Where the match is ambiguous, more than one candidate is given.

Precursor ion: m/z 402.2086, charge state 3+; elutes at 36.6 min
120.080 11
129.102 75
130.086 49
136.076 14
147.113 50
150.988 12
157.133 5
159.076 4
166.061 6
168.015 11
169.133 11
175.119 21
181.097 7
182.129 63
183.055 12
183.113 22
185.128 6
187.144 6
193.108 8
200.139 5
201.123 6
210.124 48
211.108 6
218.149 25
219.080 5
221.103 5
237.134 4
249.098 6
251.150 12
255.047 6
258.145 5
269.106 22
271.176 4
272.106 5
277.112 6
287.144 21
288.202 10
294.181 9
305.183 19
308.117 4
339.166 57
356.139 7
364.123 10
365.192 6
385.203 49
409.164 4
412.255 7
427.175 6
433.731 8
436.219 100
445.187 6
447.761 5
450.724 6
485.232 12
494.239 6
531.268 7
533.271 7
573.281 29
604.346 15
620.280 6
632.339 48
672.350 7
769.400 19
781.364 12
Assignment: QVE(-18.01)PPVHMSAK - high
PTMs: dehydration on E3 | Intensity explained: 68% | Bond coverage: 8 of 10 | Protein match: Uncharacterized protein (AXG93_773s1860, A0A176WCI0) | Position in protein: 321-331 | Species: Marchantia polymorpha | Neutral mass: 1203.604 Da
Identified fragments: 436.22 = b4+, 129.10 = y1-H2O+, 339.17 = b3+, 147.11 = y1+, 385.20 = b7++, 130.09 = y1-NH3+, 210.12 = b2-H2O+, 632.34 = b6+, 573.28 = y5+, 218.15 = y2+, 269.11 = int. HM, 287.14 = y5++, 769.40 = b7+, 305.18 = y3+, 604.35 = a6+, 485.23 = b9-H2O++, 294.18 = int. PPV, 433.73 = y8++, 533.27 = b5+, 672.35 = y6+, 356.14 = int. HMS, 427.18 = int. HMSA, 201.12 = y2-NH3+, 450.72 = b8++, 494.24 = b9++, 211.11 = b2-NH3+, 219.08 = int. MS, 200.14 = a2+, 237.13 = int. VH, 159.08 = int. SA

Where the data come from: Organism of origin: Marchantia polymorpha. Cleavage enzyme: trypsin. The peptide ions were fragmented by HCD; the mass spectrometer was Orbitrap Exploris 480.